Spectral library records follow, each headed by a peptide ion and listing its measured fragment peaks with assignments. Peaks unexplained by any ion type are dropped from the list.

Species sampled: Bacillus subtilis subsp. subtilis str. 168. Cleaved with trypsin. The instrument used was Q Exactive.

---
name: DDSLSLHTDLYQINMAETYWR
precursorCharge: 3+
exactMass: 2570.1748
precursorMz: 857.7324
m_z: [101.071, 136.076, 159.091, 175.119, 200.140, 201.123, 218.096, 228.135, 231.061, 246.092, 292.129, 317.125, 318.094, 361.198, 413.166, 524.262, 613.291, 625.311, 630.783, 694.824, 754.353, 768.350, 825.390, 956.432, 966.421, 984.430, 1053.451, 1070.470, 1097.510, 1183.558, 1232.587, 1260.571, 1388.624]
h: [21, 100, 4, 21, 3, 5, 9, 16, 8, 8, 14, 3, 6, 8, 6, 10, 5, 27, 4, 9, 39, 8, 76, 39, 6, 13, 7, 82, 59, 34, 6, 27, 29]
annotation: ["imm. Q", "imm. Y", "imm. W", "y1+", "internal IN-CO", "internal SL", "internal NM-CO", "internal IN", "b2+", "internal NM", "internal YQ", "internal NMA", "b3+", "y2+", "b4-H2O+", "y3+", "b6-H2O+", "y4+", "b11++", "b12++", "y5+", "b7+", "y6+", "y7+", "b9-H2O+", "b9+", "y8-NH3+", "y8+", "b10+", "y9+", "a11+", "b11+", "b12+"]
Match confidence: high, 99%

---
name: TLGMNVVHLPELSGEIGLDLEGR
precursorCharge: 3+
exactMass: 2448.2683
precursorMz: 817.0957
m_z: [102.055, 110.071, 143.118, 171.113, 175.119, 187.072, 187.144, 215.139, 227.103, 229.120, 232.140, 244.166, 251.151, 272.161, 274.104, 303.112, 336.204, 340.189, 350.218, 361.184, 399.222, 402.181, 474.266, 589.296, 702.386, 759.401, 872.483, 965.523, 1001.527, 1058.550, 1109.567, 1118.074, 1145.582, 1191.613, 1484.766]
h: [8, 11, 6, 7, 17, 3, 100, 30, 5, 3, 8, 3, 5, 13, 6, 2, 2, 3, 5, 4, 2, 4, 11, 8, 5, 64, 18, 11, 3, 19, 3, 8, 16, 3, 32]
annotation: ["imm. E", "imm. H", "internal LG-CO", "internal LG", "y1+", "internal GE", "a2+", "b2+", "internal PE", "internal LD", "y2+", "a3+", "internal HL", "b3+", "internal SGE", "internal GMN", "internal VVH", "internal LPE", "internal VHL", "y3+", "internal IGLD", "internal GMNV", "y4+", "y5+", "y6+", "y7+", "y8+", "b9+", "y9+", "y10+", "b21++", "y21++", "y11+", "b11+", "y14+"]
Match confidence: high, 99%

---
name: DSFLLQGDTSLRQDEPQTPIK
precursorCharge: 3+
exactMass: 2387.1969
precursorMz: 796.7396
m_z: [120.081, 129.102, 130.086, 147.113, 183.150, 203.067, 211.144, 233.164, 242.150, 260.198, 261.160, 332.125, 350.134, 357.250, 445.207, 458.299, 463.220, 683.402, 706.374, 812.443, 814.420, 833.920, 906.960, 1020.042, 1512.792, 1684.848, 1794.884, 1925.991]
h: [70, 6, 7, 17, 8, 8, 12, 6, 2, 4, 6, 56, 43, 23, 4, 4, 18, 5, 3, 7, 5, 3, 37, 14, 11, 68, 27, 100]
annotation: ["imm. F", "y1-H2O+", "y1-NH3+", "y1+", "internal PI-CO", "b2+", "internal PI", "internal FL-CO", "internal LQ", "y2+", "internal FL", "b3-H2O+", "b3+", "y3+", "b4-H2O+", "y4+", "b4+", "y6+", "y12++", "y7+", "y14++", "y15-H2O++", "y16++", "y18++", "y13+", "y15+", "y16-H2O+", "y17+"]
Match confidence: high, 99%

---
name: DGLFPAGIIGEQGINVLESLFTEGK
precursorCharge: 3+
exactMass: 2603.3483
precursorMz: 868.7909
m_z: [101.071, 120.081, 129.102, 141.102, 143.118, 169.097, 171.113, 173.056, 186.124, 187.071, 201.124, 204.134, 214.119, 226.119, 228.134, 258.145, 285.155, 286.140, 315.166, 333.178, 339.203, 405.213, 413.211, 433.209, 434.224, 452.289, 581.293, 694.372, 771.405, 781.410, 823.430, 884.487, 892.441, 910.452, 1023.536, 1070.550, 1122.600, 1236.648, 1255.629, 1406.748, 2172.147]
h: [3, 20, 5, 3, 4, 5, 4, 4, 17, 4, 3, 19, 6, 10, 3, 22, 3, 100, 8, 11, 22, 6, 3, 13, 25, 12, 26, 9, 11, 25, 7, 7, 5, 38, 57, 3, 15, 28, 11, 5, 13]
annotation: ["imm. Q", "imm. F", "y1-H2O+", "internal PA-CO", "internal GL-CO", "internal PA", "internal GL", "b2+", "y2-H2O+", "internal GE", "internal SL", "y2+", "internal NV", "internal PAG", "internal IN", "a3+", "internal GIN", "b3+", "y3-H2O+", "y3+", "internal PAGI", "a4+", "internal QGIN", "b4+", "y4+", "internal PAGII", "y5+", "y6+", "b8+", "y7+", "y15-H2O++", "b9+", "y8-H2O+", "y8+", "y9+", "b11+", "y10+", "y11+", "b13+", "y13+", "y21+"]
Match confidence: high, 99%

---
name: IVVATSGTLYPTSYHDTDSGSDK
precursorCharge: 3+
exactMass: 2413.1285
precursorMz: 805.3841
m_z: [110.072, 129.102, 136.076, 143.118, 147.113, 171.113, 171.150, 185.165, 199.145, 213.160, 215.139, 228.098, 246.108, 254.150, 270.181, 272.161, 312.228, 359.193, 383.267, 493.228, 709.302, 824.330, 922.414, 961.380, 1051.961, 1101.485, 1124.443, 1211.496, 1312.513, 1391.571, 1409.581, 1572.646, 1685.727, 1786.768, 1930.838, 2031.873, 2084.903, 2184.961]
h: [2, 2, 6, 5, 3, 9, 3, 57, 2, 66, 3, 3, 4, 10, 2, 5, 18, 4, 6, 10, 3, 5, 3, 7, 5, 5, 3, 3, 4, 3, 100, 31, 2, 4, 7, 11, 4, 3]
annotation: ["imm. H", "y1-H2O+", "imm. Y", "internal VA-CO", "y1+", "internal VA", "internal VV-CO", "a2+", "internal VV", "b2+", "internal TL", "internal TSG-H2O", "internal TSG", "internal VAT-H2O", "internal VVA", "internal VAT", "b3+", "internal VATS", "b4+", "y5+", "y7+", "y8+", "y17++", "y9+", "y20++", "y21++", "y10+", "y11+", "y12+", "y13-H2O+", "y13+", "y14+", "y15+", "y16+", "y18+", "y19+", "y20-H2O+", "y21-NH3+"]
Match confidence: high, 99%